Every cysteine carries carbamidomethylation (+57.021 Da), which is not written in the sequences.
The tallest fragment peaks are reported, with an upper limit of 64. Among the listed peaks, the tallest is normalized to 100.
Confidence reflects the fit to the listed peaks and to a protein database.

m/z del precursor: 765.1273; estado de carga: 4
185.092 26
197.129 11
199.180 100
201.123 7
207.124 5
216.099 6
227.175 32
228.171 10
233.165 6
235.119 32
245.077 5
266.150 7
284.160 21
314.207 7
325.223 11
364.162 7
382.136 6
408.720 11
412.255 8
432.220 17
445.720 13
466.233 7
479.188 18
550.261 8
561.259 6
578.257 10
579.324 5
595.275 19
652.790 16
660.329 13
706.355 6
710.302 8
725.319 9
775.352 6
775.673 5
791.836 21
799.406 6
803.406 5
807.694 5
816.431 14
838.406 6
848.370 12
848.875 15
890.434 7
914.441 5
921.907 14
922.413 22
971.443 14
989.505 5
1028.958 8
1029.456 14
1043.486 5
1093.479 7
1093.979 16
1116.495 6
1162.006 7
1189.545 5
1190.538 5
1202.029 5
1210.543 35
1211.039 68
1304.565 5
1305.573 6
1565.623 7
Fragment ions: 199.180 a2 | 1211.039 y19^2+ iso1 | 1210.543 y19^2+ | 227.175 b2 | 235.119 internal PH | 185.092 internal SP | 922.413 y14^2+ iso1 | 791.836 y12^2+ | 284.160 internal SPV | 595.275 y9^2+ | 479.188 internal PHED | 432.220 y3 | 652.790 y10^2+ | 1093.979 y17^2+ iso1 | 848.875 y13^2+ iso1 | 971.443 y15^2+ | 921.907 y14^2+ | 816.431 y6 | 1029.456 y16^2+ iso1 | 660.329 y5 | 848.370 y13^2+ | 325.223 internal PVK | 408.720 y6^2+ | 197.129 internal PV | 578.257 internal PHEDV | 228.171 internal VK | 1028.958 y16^2+ | 710.302 y11^2+ | 412.255 internal SPVK | 201.123 internal IS | 1565.623 y12-NH3 | 266.150 internal SPV-H2O | 364.162 internal PHE | 1093.479 y17^2+ | 466.233 y7^2+ | 314.207 b3 | 1162.006 y18^2+ | 561.259 y4 | 382.136 internal HED | 1305.573 y10 iso1 | 799.406 y6-NH3 | 1304.565 y10 | 1202.029 y19-NH3^2+ | 1189.545 y9 | 245.077 internal ED | 914.441 y7-NH3 | 207.124 internal PH-CO
Hits:
1) LISPVKPHEDVFIYDDEEDRVEQER (prob. 99%)
Calculated monoisotopic mass: 3056.4727 Da | Error: +2.4 ppm | Bonds covered: 18 of 24 | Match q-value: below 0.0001 | Protein's organism: Leishmania mexicana | Measured neutral mass: 3056.480 Da | Stretches of unproven order: P4-K6, Q23-R25

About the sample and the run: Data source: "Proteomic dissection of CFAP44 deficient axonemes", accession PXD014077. Source organism: Leishmania mexicana MHOM/GT/2001/U1103. The sample: strain: MHOM/GT/2001/U1103 Cas9 T7; material: flagellar skeletons (axonemes) of promastigotes; genotype: parental (Cas9 T7); extract: detergent- and salt-insoluble flagellar skeleton fraction. Proteins were digested with trypsin. Tandem mass spectra were obtained on Q Exactive by means of HCD fragmentation.